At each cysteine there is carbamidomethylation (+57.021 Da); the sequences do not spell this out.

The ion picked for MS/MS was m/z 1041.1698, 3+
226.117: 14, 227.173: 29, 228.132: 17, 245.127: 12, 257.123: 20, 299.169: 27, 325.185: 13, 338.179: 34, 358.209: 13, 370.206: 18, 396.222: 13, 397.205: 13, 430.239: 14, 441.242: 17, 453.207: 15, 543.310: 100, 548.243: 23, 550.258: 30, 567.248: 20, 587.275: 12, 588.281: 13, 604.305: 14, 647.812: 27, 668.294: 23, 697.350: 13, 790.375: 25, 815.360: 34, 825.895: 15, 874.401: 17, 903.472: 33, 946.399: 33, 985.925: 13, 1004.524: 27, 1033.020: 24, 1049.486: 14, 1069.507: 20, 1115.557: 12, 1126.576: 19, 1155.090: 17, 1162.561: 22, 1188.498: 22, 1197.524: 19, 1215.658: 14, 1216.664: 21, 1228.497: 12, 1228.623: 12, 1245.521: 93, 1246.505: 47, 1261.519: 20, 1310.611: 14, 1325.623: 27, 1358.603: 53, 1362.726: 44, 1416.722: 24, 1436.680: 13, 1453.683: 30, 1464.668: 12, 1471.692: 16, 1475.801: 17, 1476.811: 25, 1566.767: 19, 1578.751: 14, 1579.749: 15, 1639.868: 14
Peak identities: y3 +YDR = 453.207, y4 +N = 567.248, y5 +T = 668.294, y6 +F = 815.360, y7 +M = 946.399, y9 +NQ = 1188.498, y10 +G = 1245.521, y11 +L = 1358.603, y12 +I = 1471.692, b2 +LL = 227.173, b9 = 1069.507, b11^2 +PQ = 647.812, b12^2 +V = 697.350, b14 +AD = 1579.749, b14^2 = 790.375, b15^2 +A = 825.895, y10-NH3 = 1228.497, y12-H2O = 1453.683, int QVA = 299.169, int PQV = 325.185, int APQV = 396.222
ID: LLEM[Oxidation]NLMHAPQVADAILGNQMFTNYDR
Posterior probability: 55%
Lower-ranked matches: LLEMNLM[Oxidation]HAPQVADAILGNQMFTNYDR - 45%
Organism: Sparus aurata
Observed mass: 3120.488 Da

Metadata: The sample material stems from Sparus aurata. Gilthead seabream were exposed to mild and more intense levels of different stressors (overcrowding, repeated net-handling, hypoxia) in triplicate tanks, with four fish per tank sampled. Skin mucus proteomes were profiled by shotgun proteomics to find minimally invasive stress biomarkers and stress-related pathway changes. Sample conditions: material: skin mucus; treatment: repeated net-handling. Digestion protease: trypsin. Mass spectrometer: Q Exactive.